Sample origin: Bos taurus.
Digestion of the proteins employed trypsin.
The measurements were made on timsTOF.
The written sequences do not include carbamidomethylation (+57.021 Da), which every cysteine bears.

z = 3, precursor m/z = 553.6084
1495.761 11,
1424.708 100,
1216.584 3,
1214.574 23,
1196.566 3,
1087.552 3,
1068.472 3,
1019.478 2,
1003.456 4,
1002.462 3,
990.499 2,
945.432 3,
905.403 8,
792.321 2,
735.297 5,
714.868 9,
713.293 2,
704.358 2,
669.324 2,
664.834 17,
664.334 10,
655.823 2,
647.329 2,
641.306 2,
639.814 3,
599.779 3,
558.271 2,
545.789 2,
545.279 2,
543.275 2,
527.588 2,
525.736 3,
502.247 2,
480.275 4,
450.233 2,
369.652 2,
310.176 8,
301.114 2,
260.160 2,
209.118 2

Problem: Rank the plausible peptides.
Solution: YAPIEGNRYDGIYK 99%

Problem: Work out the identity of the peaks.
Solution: {"301.114": "int EGN", "310.176": "y2", "480.275": "y4", "543.275": "y9++", "655.823": "y11-NH3++", "664.334": "y11++", "704.358": "y12-NH3++", "1196.566": "y10-H2O", "1214.574": "y10", "1424.708": "y12", "1495.761": "y13"}

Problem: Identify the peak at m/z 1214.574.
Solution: The ion at m/z 1214.574 is y10, corresponding to the last 10 residues (EGNRYDGIYK), charge 1+.

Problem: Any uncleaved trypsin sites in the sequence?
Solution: 1, C-terminal to R8.